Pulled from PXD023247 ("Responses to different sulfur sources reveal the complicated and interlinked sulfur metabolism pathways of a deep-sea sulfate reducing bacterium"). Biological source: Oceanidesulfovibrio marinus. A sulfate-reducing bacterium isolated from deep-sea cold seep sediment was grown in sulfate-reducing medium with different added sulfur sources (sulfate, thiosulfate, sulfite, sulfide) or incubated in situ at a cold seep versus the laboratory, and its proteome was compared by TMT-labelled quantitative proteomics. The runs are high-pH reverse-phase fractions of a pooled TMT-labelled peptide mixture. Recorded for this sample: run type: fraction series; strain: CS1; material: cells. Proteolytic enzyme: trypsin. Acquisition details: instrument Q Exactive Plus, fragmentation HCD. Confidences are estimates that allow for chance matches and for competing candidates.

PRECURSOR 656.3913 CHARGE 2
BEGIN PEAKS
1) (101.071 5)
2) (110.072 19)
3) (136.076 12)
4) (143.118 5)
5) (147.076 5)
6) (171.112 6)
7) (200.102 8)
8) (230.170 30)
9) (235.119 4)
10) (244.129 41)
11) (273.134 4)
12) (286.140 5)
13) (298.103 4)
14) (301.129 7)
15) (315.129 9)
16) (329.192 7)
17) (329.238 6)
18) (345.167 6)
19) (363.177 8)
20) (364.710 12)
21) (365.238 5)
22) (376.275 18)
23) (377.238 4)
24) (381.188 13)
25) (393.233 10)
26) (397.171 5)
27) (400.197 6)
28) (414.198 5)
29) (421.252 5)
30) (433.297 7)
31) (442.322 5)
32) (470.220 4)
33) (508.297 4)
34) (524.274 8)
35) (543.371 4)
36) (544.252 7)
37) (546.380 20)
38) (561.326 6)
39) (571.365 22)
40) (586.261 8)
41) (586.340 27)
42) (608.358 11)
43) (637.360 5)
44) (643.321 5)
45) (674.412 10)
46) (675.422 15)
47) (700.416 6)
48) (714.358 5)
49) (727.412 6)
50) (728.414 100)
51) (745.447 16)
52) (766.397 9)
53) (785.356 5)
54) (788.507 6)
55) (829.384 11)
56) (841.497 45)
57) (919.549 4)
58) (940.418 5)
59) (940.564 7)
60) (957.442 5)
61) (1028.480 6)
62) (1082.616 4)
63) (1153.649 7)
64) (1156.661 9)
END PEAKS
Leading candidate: [+229.1629]-YMLELGK[+229.1629] (very high, 99%)
Molecular formula: C55[13C]8H104N10[15N]2O15S | Error: +0.5 ppm | Matched intensity: 21% | Cleavages seen: 6 of 6 | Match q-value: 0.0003 | Protein match: ABC transporter substrate-binding protein (DQK91_18325, A0A6P1ZBF7) | Location: 281-287 | Taxon: Oceanidesulfovibrio marinus | Precursor neutral mass: 1310.768 Da
Annotated peaks: Y immonium at 136.076 | cleaved tag at 230.170 | a1 at 365.238 | y1 at 376.275 | b1 at 393.233 | y2 at 433.297 | b2 at 524.274 | y3 at 546.380 | b3 at 637.360 | y4 at 675.422 | b4 at 766.397 | y5 at 788.507 | y6 at 919.549